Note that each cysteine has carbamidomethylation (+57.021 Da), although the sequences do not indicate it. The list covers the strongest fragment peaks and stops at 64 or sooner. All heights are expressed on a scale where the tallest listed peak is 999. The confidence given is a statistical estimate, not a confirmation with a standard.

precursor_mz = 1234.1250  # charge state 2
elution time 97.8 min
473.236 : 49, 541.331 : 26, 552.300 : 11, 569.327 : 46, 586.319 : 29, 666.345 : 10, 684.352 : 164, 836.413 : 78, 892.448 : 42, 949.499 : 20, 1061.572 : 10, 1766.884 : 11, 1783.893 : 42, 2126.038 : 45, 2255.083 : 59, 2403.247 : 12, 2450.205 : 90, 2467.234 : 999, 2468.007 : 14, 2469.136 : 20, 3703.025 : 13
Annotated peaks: 473.236 (y3 +YYK), 586.319 (y4 +I), 836.413 (y6 +SY), 949.499 (y7 +I), 1783.893 (y14), 892.448 (y14++), 2126.038 (y17 +NLD), 2255.083 (y18 +E), 569.327 (b5), 684.352 (b6 +D), 552.300 (b5-NH3), 666.345 (b6-H2O), 541.331 (a5), 2467.234 (precursor)
Matches:
1. LVENLDPNTVM[+15.9949]YLISYIYYK - 90%
Molecular formula: C116H175N23O34S
Monoisotopic mass: 2466.2393 Da
Precursor error: -1.5 ppm
Measured neutral mass: 2466.235 Da
Order not fixed by the main ion series: L1-V2, N4-L5, P7-L13, S15-Y16, Y18-K20

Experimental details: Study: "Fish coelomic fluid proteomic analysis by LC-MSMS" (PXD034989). The protein sample was treated with trypsin for digestion. Instrument: timsTOF Pro.